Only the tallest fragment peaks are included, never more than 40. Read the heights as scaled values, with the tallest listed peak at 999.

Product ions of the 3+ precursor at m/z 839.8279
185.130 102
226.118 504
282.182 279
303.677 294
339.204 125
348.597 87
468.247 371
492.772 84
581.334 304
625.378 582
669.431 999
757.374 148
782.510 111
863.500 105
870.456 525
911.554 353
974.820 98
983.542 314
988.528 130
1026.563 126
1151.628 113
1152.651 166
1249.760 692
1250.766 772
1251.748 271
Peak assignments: 669.431 [y6], 782.510 [y7], 911.554 [y8], 1249.760 [y12], 625.378 [y12++], 757.374 [b8], 870.456 [b9], 983.542 [b10], 339.204 [b4-H2O], 1151.628 [b12-H2O], 185.130 [internal AL], 226.118 [internal PGA], 282.182 [internal PLA], 468.247 [internal PGALE], 581.334 [internal PGALEI], 1250.766 [y12 isotope]
Putative peptide: LGVSGEDVLLVSVPGALEIPLALQK (probable, 90%)
Modified residues: none; Calculated mass: 2516.4465 Da; Share of listed intensity explained: 82%; Protein: 6,7-dimethyl-8-ribityllumazine synthase (ribH, A0A117XC07); Observed mass: 2516.462 Da; Residues the ladder does not order: L1-V8, V11-V13, P14-L17, P20-K25

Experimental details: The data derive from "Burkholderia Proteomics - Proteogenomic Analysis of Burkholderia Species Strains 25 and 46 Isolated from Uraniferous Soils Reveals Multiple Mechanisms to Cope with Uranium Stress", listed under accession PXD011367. The sample analysed here came from Burkholderia sp. H5.7(2011). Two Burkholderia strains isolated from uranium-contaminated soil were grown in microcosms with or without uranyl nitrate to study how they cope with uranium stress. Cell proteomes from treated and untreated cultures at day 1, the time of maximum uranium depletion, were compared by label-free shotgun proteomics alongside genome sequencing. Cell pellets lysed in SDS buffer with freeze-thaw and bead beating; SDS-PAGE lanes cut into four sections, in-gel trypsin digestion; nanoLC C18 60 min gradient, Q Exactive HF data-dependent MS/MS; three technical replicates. Experimental condition: strain: SRS-46; genome: SAMN08567954; material: cells; treatment: uranyl nitrate; dose: 1000 µM uranium; time: 1 day; medium: 4 M medium with 0.04% yeast extract. The digesting enzyme was trypsin.